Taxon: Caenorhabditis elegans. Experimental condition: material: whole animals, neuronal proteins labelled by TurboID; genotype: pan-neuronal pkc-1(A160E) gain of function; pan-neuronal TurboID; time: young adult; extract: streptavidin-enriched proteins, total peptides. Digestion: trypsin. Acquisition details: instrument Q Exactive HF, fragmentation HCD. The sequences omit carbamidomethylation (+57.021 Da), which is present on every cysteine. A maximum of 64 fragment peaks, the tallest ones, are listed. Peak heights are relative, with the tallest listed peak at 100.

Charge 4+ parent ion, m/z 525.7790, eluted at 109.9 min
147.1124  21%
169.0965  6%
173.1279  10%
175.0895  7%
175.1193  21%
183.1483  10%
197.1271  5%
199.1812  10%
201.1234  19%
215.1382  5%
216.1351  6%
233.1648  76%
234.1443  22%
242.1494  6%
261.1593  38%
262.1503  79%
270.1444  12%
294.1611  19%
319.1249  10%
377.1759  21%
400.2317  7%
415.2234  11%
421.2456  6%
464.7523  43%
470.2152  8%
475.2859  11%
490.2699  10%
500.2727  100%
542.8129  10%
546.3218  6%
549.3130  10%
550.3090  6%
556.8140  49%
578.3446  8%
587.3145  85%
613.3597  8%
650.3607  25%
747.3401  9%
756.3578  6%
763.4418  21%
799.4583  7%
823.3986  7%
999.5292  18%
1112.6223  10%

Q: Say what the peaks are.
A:
500.2727 b9++
587.3145 y5+
262.1503 y2+
556.8140 b10++
464.7523 b8++
175.1193 y1+
377.1759 y3+
294.1611 y5++
999.5292 b9+
1112.6223 b10+
549.3130 b5+
747.3401 y6+
613.3597 b11++
400.2317 b7++
799.4583 b7+
242.1494 internal QL

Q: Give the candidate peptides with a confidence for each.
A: GLHQLIHEAILQCPIDSR, 0.99

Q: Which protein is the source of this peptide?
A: PH domain-containing protein (CELE_F42C5.9, Q20329), residues 451 to 468.

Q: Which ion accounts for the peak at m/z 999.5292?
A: mz=999.5292; ion=b9+; description=the first 9 residues (GLHQLIHEA), charge 1+